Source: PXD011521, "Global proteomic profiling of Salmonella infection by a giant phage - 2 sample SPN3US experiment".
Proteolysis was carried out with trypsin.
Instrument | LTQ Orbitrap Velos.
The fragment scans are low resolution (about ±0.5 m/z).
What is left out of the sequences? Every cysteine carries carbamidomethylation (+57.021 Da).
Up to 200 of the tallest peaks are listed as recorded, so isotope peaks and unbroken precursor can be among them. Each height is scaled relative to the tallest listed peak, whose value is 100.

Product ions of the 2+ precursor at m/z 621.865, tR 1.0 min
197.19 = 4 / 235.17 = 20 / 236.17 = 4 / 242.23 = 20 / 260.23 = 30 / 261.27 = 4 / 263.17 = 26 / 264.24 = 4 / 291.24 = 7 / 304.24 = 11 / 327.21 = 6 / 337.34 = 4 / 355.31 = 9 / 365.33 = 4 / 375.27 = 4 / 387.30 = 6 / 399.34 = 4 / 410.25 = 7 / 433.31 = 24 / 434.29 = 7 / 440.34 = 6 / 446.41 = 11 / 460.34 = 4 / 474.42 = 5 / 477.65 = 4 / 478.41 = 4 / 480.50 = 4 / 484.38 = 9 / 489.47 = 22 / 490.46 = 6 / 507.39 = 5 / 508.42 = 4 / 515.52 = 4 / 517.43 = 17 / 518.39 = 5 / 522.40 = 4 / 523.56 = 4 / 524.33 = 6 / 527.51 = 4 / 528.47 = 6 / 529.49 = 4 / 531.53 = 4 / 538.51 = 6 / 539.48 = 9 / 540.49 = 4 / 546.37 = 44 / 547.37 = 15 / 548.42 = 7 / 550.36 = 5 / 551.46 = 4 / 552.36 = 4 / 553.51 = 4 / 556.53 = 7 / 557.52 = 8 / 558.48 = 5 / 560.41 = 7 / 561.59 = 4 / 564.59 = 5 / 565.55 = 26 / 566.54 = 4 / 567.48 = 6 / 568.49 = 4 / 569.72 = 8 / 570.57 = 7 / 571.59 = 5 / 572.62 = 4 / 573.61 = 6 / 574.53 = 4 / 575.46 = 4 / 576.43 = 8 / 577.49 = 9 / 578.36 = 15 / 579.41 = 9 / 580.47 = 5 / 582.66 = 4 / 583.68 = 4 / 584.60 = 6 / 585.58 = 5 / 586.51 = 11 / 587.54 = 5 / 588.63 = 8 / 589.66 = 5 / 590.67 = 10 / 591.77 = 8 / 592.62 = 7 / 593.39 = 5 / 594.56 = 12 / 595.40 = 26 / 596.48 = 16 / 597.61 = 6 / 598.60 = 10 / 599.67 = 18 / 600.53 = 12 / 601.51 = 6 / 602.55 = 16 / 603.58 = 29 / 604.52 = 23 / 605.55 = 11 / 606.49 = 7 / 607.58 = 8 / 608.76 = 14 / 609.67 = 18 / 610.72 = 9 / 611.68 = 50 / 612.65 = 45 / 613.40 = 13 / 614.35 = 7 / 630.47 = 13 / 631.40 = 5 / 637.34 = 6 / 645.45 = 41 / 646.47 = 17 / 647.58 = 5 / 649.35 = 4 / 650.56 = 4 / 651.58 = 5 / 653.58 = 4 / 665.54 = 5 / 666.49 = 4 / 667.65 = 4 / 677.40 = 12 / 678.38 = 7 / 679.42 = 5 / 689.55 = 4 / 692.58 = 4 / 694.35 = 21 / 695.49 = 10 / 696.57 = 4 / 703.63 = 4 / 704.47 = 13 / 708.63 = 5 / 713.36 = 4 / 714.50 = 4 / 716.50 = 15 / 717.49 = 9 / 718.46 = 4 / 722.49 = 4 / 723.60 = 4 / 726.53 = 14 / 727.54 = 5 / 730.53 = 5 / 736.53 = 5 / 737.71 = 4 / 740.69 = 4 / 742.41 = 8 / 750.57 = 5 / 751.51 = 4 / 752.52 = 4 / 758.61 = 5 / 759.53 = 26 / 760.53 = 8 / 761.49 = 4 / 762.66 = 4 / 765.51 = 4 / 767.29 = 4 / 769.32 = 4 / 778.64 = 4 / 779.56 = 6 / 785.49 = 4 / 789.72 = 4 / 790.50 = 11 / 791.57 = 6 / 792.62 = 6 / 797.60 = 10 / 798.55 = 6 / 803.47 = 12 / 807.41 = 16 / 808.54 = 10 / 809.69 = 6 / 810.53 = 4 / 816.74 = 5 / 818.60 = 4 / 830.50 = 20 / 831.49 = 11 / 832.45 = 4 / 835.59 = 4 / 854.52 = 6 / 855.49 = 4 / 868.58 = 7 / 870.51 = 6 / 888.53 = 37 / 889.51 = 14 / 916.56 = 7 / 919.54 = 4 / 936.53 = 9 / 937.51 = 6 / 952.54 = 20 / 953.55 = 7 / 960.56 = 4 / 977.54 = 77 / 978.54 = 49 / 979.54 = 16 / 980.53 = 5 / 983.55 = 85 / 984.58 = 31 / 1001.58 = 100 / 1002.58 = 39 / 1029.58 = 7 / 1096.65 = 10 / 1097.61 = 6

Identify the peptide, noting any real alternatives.
LKLEEIAADIK
Match probability: 99%
Competing matches: none found

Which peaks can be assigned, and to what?
242.23 b(2); 260.23 y(2); 337.34 b(3)-18; 355.31 b(3); 375.27 y(3); 446.41 y(4); 484.38 b(4); 517.43 y(5); 518.39 y(5)+i; 565.55 y(10)^2; 595.40 b(5)-18; 630.47 y(6); 631.40 y(6)+i; 726.53 b(6); 727.54 b(6)+i; 759.53 y(7); 760.53 y(7)+i; 797.60 b(7); 798.55 b(7)+i; 868.58 b(8); 870.51 y(8)-18; 888.53 y(8); 889.51 y(8)+i; 983.55 b(9); 984.58 b(9)+i; 1001.58 y(9); 1002.58 y(9)+i; 1096.65 b(10); 1097.61 b(10)+i

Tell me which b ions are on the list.
b2, b3, b4, b6, b7, b8, b9 and b10.

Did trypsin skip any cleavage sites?
The number of missed sites is 1: after K2.

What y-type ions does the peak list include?
y2, y3, y4, y5, y6, y7, y8, y9 and y10.